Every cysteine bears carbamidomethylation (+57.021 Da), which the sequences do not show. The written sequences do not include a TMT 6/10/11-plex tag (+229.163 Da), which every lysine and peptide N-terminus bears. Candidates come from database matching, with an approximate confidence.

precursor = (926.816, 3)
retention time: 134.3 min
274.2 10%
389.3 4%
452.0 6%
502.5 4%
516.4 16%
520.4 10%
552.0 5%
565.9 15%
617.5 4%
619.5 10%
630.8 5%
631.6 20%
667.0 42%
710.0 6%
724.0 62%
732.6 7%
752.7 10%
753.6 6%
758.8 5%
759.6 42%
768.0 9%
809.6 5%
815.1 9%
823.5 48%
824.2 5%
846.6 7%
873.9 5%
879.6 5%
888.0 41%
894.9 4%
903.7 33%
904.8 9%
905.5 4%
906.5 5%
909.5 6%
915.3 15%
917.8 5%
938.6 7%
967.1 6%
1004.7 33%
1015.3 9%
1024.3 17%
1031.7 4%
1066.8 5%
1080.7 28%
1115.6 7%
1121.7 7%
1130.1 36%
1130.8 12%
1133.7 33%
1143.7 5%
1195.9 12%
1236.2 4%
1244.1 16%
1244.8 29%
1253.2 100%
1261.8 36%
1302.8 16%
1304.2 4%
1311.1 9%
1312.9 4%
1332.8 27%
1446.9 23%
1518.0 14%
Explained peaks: y(2) 274.2 | y(3) 389.3 | b(3)²⁺ 452.0 | b(4)²⁺ 516.4 | y(4) 520.4 | b(5)²⁺ 565.9 | y(5) 619.5 | y(11)²⁺ or b(6)²⁺ 631.6 | y(12)²⁺ 667.0 | y(13)²⁺ or b(8)²⁺ 724.0 | y(6) 732.6 | y(14)²⁺ or b(9)²⁺ 759.6 | b(10)²⁺ 823.5 | y(7) 846.6 | b(11)²⁺ 888.0 | y(8) 903.7 | y(8) iso1 904.8 | b(12)²⁺ 938.6 | b(13)²⁺ 967.1 | y(9) 1004.7 | b(14)-H2O²⁺ 1015.3 | b(14)²⁺ 1024.3 | b(4) 1031.7 | b(15)²⁺ 1080.7 | y(10)-H2O 1115.6 | b(16)²⁺ 1130.1 | b(5) 1130.8 | y(10) 1133.7 | b(17)²⁺ 1195.9 | b(18)²⁺ 1253.2 | y(11) 1261.8 | b(19)²⁺ 1302.8 | y(12) or b(7) 1332.8 | y(13) or b(8) 1446.9 | b(9) or y(14) 1518.0
Call: KWEEVMANAQETGNLVMDVR
Estimated confidence: 0.99
PTMs: only the fixed ones | Molecular formula: C114[13C]8H198N30[15N]2O37S2 | Theoretical neutral mass: 2777.4246 Da | Bonds covered: 15 of 19 | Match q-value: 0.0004 | Source protein: LIM domain only 7 (Lmo7, A0AAQ4VMW3) | Order not shown by the fragments: K1-E3, M6-N8

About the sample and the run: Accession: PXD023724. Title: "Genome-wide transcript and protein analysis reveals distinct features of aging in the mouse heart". Organism of origin: Mus musculus. Conditions of this sample: strain: Diversity Outbred; material: heart; mixed in run: 10 mice of ages 6, 12 and 18 months, both sexes. For digestion, trypsin was used. Acquisition: CID on Orbitrap Fusion. Expect fragment mass errors of up to 0.5 m/z.